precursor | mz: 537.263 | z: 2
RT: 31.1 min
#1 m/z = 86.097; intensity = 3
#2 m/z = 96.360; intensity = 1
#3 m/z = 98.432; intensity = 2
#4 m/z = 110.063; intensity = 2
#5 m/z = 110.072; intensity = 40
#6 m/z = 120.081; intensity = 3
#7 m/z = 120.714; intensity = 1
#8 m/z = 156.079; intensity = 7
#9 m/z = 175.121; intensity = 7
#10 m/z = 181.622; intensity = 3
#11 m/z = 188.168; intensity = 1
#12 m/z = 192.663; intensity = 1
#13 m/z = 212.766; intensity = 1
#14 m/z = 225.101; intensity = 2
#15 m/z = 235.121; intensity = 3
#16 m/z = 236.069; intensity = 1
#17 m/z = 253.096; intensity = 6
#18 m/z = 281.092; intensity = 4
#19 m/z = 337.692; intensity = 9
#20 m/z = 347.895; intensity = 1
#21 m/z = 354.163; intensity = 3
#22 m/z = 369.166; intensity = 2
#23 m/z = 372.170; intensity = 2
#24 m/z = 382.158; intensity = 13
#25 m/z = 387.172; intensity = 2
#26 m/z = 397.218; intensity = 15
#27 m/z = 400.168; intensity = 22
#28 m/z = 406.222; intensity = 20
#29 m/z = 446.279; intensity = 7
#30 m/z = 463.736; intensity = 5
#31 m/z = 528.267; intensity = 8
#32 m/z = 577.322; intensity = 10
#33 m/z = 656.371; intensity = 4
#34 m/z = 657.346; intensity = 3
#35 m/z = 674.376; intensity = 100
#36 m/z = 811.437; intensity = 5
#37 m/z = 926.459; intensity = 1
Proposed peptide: FDHPMGTIR (confidence 99%)
Molecular formula: C47H72N14O13S
Calculated monoisotopic mass: 1072.5124 Da
Matched intensity: 90%
Backbone bonds with an ion: 6 of 8
Matched peaks:
674.376	y6
110.072	imm H
400.168	b3
406.222	y7++
397.218	y7-H2O++
382.158	b3-H2O
577.322	y5
337.692	y6++
528.267	p-H2O++
175.121	y1
446.279	y4
253.096	DH internal
811.437	y7
463.736	y8++
656.371	y6-H2O
120.081	imm F
657.346	y6-NH3
86.097	imm L/I
235.121	HP internal
225.101	DH-CO internal
372.170	a3
926.459	y8

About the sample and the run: The sample under study is from Arabidopsis thaliana. Sample details: genotype: DCS3 overexpression (HA tag); treatment: immunoprecipitation bait DCS3 (HA tag). Protease for the digest: trypsin. Data were collected with HCD fragmentation on Orbitrap Fusion.